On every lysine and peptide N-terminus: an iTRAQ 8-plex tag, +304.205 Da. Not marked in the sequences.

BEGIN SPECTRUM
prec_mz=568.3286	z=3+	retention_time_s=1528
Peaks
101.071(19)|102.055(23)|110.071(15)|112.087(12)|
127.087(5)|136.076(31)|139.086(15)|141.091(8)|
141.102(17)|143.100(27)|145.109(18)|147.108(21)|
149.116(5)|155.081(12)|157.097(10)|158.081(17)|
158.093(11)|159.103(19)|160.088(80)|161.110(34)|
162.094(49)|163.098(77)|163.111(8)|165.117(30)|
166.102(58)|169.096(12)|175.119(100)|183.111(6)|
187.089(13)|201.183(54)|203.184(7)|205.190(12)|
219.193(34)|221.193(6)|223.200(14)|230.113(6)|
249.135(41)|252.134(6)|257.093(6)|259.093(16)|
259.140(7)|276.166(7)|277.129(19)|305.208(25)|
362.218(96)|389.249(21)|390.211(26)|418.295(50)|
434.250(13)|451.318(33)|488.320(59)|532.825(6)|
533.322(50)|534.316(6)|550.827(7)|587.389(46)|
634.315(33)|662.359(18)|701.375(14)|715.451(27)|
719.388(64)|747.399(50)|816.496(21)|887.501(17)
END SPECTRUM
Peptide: LDEGPATQVVLTR (99%)
Modified residues: only the fixed ones
Calculated mass: 1701.9568 Da
Mass error: +4.2 ppm
Explained intensity: 33%
From protein: Pyruvate dehydrogenase E1 component subunit alpha (A0A3Q1G3Y7)
Residues: 46-58
Taxon: Acanthochromis polyacanthus
Order not shown by the fragments: P5-A6
Matched peaks:
* 175.119 = y1
* 276.166 = y2
* 389.249 = y3
* 488.320 = y4
* 587.389 = y5
* 715.451 = y6
* 816.496 = y7
* 418.295 = b1
* 533.322 = b2
* 662.359 = b3
* 719.388 = b4
* 158.093 = y1-NH3
* 259.140 = y2-NH3
* 701.375 = b4-H2O
* 101.071 = Imm-Q
* 102.055 = Imm-E
* 112.087 = Imm-R-NH3

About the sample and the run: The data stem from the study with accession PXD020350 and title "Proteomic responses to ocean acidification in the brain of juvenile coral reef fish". The biological material was derived from Acanthochromis polyacanthus. Sample details: material: whole brain; time: juvenile, 5 weeks old; extract: protein, tryptic peptides, SCX fractionated; mixed channels: control and elevated CO2 (short-term, long-term, inter-generational) for sensitive and tolerant parental phenotypes. Peptides were produced with trypsin as the protease. The mass spectrometer used for acquisition was Q Exactive HF.